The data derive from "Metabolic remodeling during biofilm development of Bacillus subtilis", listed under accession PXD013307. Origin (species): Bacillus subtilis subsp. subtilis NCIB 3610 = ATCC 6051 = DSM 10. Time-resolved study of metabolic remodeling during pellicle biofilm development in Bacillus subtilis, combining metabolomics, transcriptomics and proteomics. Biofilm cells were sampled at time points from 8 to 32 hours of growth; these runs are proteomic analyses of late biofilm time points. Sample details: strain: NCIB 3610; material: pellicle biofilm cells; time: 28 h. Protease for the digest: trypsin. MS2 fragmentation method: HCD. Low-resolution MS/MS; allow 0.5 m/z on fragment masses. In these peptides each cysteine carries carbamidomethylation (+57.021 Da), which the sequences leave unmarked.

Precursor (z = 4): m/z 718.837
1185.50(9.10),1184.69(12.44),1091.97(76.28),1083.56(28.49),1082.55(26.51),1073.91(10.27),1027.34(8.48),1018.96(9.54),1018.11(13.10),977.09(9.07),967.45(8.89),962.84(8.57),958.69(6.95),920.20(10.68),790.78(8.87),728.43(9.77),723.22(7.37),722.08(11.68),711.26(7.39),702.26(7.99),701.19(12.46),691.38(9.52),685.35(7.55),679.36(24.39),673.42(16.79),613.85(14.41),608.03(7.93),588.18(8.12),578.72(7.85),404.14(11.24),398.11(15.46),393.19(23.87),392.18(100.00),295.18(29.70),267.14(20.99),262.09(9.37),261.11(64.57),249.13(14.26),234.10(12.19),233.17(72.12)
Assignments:
y2 +YI 295.18
y3 +P 392.18
y5 +WI 691.38
b2 +EH 267.14
b3 +M 398.11
b16(2+) 920.20
b16(3+) 613.85
b18(2+) +LT 1027.34
b18(3+) 685.35
b19(2+) +E 1091.97
b20(2+) +W 1184.69
y5-H2O 673.42
b2-H2O 249.13
b6-H2O 711.26
b17-H2O(2+) 967.45
b18-H2O(2+) 1018.11
b19-H2O(2+) 1082.55
y3 13C 393.19
Candidate peptides:
#1 EHMTDDMEKPTHAIDSLTEWIPYI - probable, 90%
Modified residues: none; Theoretical neutral mass: 2871.3095 Da; Share of listed intensity explained: 54%; Bonds covered: 8 of 23; Source protein: 5'-nucleotidase YutF (yutF, O32125); Taxon: Bacillus subtilis; Residues whose order the peaks leave open: E1-H2, T4-S16, L17-T18, Y23-I24